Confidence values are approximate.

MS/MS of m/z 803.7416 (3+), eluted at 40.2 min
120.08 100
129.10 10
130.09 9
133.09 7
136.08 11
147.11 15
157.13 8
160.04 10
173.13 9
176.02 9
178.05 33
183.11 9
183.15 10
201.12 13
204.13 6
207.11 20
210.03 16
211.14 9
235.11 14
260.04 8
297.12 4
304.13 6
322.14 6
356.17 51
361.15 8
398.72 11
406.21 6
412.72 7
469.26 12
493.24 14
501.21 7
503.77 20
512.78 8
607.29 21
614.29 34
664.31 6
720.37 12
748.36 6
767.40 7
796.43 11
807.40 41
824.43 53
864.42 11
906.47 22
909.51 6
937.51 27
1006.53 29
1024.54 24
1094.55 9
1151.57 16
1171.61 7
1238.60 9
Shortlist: {"(cam)-GDRDLPILSFSGSTVSINSC(cam)VK": "fair"}
What each peak is: imm F at 120.08; y1-H2O at 129.10; y1-NH3 at 130.09; y1 at 147.11; internal-LS-CO at 173.13; internal-LS-H2O at 183.11; internal-LP-CO at 183.15; internal-LS at 201.12; internal-SF-CO at 207.11; internal-LP at 211.14; internal-SF at 235.11; internal-SFS-H2O at 304.13; internal-SFS at 322.14; b6++ at 356.17; y3 at 406.21; b7++ at 412.72; b8++ at 469.26; y4 at 493.24; b4 at 501.21; b9-H2O++ at 503.77; b9++ at 512.78; y5 at 607.29; b5 at 614.29; y6 at 720.37; a7 at 796.43; y7 at 807.40; b7 at 824.43; y8 at 906.47; a8 at 909.51; b8 at 937.51; b9-H2O at 1006.53; b9 at 1024.54; y10 at 1094.55; y11 at 1151.57; b10 at 1171.61; y12 at 1238.60

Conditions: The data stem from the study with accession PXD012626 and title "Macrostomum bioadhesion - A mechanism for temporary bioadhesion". The sample originates from Macrostomum lignano. Sample conditions: strain: DV1; material: adhesive footprints. The protein sample was treated with trypsin for digestion. Acquisition details: instrument Q Exactive, fragmentation HCD.